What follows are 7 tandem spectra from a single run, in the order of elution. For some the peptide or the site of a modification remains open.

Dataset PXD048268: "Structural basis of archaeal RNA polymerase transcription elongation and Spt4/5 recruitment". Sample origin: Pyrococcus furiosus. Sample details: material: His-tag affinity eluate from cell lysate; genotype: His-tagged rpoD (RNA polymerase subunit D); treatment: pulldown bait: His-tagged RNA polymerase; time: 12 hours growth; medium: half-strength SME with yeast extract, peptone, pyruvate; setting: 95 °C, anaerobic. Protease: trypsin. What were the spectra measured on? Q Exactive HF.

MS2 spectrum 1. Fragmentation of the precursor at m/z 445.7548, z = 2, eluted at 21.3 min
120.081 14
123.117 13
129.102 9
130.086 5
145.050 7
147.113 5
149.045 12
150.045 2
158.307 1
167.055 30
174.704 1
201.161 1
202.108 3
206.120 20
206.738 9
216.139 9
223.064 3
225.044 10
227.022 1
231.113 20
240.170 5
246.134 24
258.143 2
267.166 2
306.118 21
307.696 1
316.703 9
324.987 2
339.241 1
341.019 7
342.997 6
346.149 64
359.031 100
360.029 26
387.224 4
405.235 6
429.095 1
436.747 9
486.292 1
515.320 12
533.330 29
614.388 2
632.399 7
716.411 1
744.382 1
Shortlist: none found

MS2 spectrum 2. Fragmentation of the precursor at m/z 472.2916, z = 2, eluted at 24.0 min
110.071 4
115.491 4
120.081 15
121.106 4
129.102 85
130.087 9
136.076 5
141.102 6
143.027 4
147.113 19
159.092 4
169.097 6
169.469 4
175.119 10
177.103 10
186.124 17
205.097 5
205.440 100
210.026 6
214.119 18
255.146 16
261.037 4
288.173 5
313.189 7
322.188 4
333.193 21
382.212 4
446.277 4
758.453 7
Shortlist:
#1 GKVNVIWK (80%)
Matched peaks:
110.071 4 unknown
115.491 4 unknown
120.081 15 unknown
121.106 4 unknown
129.102 85 y1-H2O
130.087 9 y1-NH3
136.076 5 unknown
141.102 6 unknown
143.027 4 unknown
147.113 19 y1
159.092 4 Imm-W
169.097 6 b2-NH3
169.469 4 unknown
175.119 10 unknown
177.103 10 unknown
186.124 17 b2
205.097 5 unknown
205.440 100 unknown
210.026 6 unknown
214.119 18 unknown
255.146 16 unknown
261.037 4 unknown
288.173 5 unknown
313.189 7 int(VNV)
322.188 4 unknown
333.193 21 y2
382.212 4 b4-NH3
446.277 4 y3
758.453 7 y6

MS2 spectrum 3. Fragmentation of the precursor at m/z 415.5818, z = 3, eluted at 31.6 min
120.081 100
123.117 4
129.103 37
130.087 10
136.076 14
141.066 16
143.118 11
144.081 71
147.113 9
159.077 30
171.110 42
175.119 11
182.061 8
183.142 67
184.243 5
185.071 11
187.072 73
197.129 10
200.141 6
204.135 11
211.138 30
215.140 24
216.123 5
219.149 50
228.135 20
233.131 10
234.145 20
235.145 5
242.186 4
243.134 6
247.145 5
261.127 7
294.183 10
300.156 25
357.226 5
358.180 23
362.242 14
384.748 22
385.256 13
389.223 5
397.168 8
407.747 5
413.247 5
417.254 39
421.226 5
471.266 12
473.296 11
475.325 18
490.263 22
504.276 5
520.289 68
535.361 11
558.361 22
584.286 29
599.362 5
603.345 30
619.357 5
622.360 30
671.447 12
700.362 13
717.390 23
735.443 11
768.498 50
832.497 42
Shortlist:
#1 IGELPIM[Oxidation]LKSK (99%)
Molecular formula: C56H101N13O16S; Calculated mass: 1243.7210 Da; Intensity explained: 28%; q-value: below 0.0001; Taxon: Pyrococcus furiosus; Residues whose order the peaks leave open: I1-G2
Matched peaks:
120.081 100 unknown
123.117 4 unknown
129.103 37 y1-H2O
130.087 10 y1-NH3
136.076 14 unknown
141.066 16 unknown
143.118 11 a2
144.081 71 unknown
147.113 9 y1
159.077 30 unknown
171.110 42 b2
175.119 11 unknown
182.061 8 unknown
183.142 67 unknown
184.243 5 unknown
185.071 11 unknown
187.072 73 unknown
197.129 10 unknown
200.141 6 unknown
204.135 11 unknown
211.138 30 unknown
215.140 24 unknown
216.123 5 unknown
219.149 50 unknown
228.135 20 unknown
233.131 10 unknown
234.145 20 y2
235.145 5 unknown
242.186 4 unknown
243.134 6 unknown
247.145 5 unknown
261.127 7 unknown
294.183 10 unknown
300.156 25 b3
357.226 5 unknown
358.180 23 unknown
362.242 14 y3
384.748 22 unknown
385.256 13 unknown
389.223 5 unknown
397.168 8 unknown
407.747 5 y7-H2O^2
413.247 5 b4
417.254 39 unknown
421.226 5 unknown
471.266 12 unknown
473.296 11 y8^2
475.325 18 y4
490.263 22 unknown
504.276 5 unknown
520.289 68 unknown
535.361 11 unknown
558.361 22 y5-CH4SO
584.286 29 unknown
599.362 5 unknown
603.345 30 unknown
619.357 5 unknown
622.360 30 y5
671.447 12 y6-CH4SO
700.362 13 unknown
717.390 23 unknown
735.443 11 y6
768.498 50 y7-CH4SO
832.497 42 y7

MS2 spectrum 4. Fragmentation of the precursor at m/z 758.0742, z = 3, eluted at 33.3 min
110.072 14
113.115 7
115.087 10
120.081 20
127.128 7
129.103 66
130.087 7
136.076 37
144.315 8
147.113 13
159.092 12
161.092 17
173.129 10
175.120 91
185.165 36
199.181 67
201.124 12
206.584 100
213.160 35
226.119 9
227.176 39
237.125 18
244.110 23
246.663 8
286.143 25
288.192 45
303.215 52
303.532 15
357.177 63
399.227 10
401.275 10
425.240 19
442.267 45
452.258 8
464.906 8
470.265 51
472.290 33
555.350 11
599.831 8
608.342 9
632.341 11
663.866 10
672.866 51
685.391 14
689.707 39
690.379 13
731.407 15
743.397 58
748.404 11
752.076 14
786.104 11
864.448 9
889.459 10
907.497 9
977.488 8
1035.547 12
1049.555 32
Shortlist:
#1 TSPPRFLEERGLGTVSLQER (90%)
Molecular formula: C98H162N30O32; Calculated mass: 2271.1971 Da; Intensity explained: 23%; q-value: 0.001; Taxon: Pyrococcus furiosus; Residues whose order the peaks leave open: T1-P3, P4-E8, R10-L12, G13-T14, L17-E19
Matched peaks:
110.072 14 unknown
113.115 7 unknown
115.087 10 unknown
120.081 20 Imm-F
127.128 7 unknown
129.103 66 unknown
130.087 7 unknown
136.076 37 unknown
144.315 8 unknown
147.113 13 unknown
159.092 12 unknown
161.092 17 a2
173.129 10 unknown
175.120 91 y1
185.165 36 unknown
199.181 67 unknown
201.124 12 unknown
206.584 100 unknown
213.160 35 unknown
226.119 9 unknown
227.176 39 unknown
237.125 18 unknown
244.110 23 unknown
246.663 8 unknown
286.143 25 b3
288.192 45 unknown
303.215 52 unknown
303.532 15 unknown
357.177 63 unknown
399.227 10 unknown
401.275 10 unknown
425.240 19 unknown
442.267 45 unknown
452.258 8 unknown
464.906 8 unknown
470.265 51 unknown
472.290 33 unknown
555.350 11 unknown
599.831 8 y11-NH3^2
608.342 9 y11^2
632.341 11 y5
663.866 10 y12-H2O^2
672.866 51 y12^2
685.391 14 unknown
689.707 39 unknown
690.379 13 unknown
731.407 15 y6
743.397 58 unknown
748.404 11 unknown
752.076 14 parent-H2O^3
786.104 11 unknown
864.448 9 b16^2
889.459 10 y8
907.497 9 unknown
977.488 8 unknown
1035.547 12 unknown
1049.555 32 b19^2

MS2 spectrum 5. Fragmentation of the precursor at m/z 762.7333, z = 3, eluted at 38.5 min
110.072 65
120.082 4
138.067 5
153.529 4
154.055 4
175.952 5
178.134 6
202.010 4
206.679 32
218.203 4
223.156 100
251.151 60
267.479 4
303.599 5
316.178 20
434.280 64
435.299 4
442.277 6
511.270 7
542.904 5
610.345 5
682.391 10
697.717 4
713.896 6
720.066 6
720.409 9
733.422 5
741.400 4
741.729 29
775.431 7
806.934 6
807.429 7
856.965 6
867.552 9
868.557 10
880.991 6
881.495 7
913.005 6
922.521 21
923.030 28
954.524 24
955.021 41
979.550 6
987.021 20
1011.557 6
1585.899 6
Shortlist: no reliable match

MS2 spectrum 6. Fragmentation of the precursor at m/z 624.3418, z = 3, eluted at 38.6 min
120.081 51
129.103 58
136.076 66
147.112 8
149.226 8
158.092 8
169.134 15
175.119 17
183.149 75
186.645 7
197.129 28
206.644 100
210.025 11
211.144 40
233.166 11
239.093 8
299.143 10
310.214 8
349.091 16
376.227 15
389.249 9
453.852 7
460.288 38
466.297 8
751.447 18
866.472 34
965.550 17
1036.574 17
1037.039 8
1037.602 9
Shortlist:
#1 VPLFNTYAVDYKATIR (99%)
Molecular formula: C88H135N21O24; Calculated mass: 1869.9989 Da; Intensity explained: 63%; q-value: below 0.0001; Taxon: Pyrococcus furiosus; Residues whose order the peaks leave open: V1-P2, F4-Y7, Y11-K12, T14-I15
Matched peaks:
120.081 51 Imm-F
129.103 58 unknown
136.076 66 Imm-Y
147.112 8 unknown
149.226 8 unknown
158.092 8 y1-NH3
169.134 15 a2
175.119 17 y1
183.149 75 int(PL-CO)
186.645 7 unknown
197.129 28 b2
206.644 100 unknown
210.025 11 unknown
211.144 40 int(PL)
233.166 11 unknown
239.093 8 unknown
299.143 10 unknown
310.214 8 b3
349.091 16 unknown
376.227 15 y6^2
389.249 9 y3
453.852 7 unknown
460.288 38 y4
466.297 8 unknown
751.447 18 y6
866.472 34 y7
965.550 17 y8
1036.574 17 y9
1037.039 8 unknown
1037.602 9 unknown

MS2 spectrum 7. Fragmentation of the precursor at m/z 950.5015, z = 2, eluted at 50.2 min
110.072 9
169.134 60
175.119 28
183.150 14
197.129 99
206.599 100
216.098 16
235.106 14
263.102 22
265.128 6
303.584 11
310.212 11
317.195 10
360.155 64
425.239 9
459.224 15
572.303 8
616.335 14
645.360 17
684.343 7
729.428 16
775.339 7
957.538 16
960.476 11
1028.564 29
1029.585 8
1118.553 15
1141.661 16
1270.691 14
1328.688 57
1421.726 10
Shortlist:
#1 DFPVIPISAWEGENVVK (90%)
Molecular formula: C89H134N20O26; Calculated mass: 1898.9778 Da; Intensity explained: 32%; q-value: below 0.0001; Residues whose order the peaks leave open: D1-F2, P6-I7, S8-A9, W10-E11, G12-K17
Matched peaks:
110.072 9 unknown
169.134 60 unknown
175.119 28 unknown
183.150 14 unknown
197.129 99 unknown
206.599 100 unknown
216.098 16 unknown
235.106 14 a2
263.102 22 b2
265.128 6 unknown
303.584 11 unknown
310.212 11 int(PVI)
317.195 10 unknown
360.155 64 b3
425.239 9 unknown
459.224 15 b4
572.303 8 b5
616.335 14 unknown
645.360 17 y6
684.343 7 unknown
729.428 16 unknown
775.339 7 unknown
957.538 16 unknown
960.476 11 y8
1028.564 29 unknown
1029.585 8 unknown
1118.553 15 y10
1141.661 16 unknown
1270.691 14 unknown
1328.688 57 y12
1421.726 10 unknown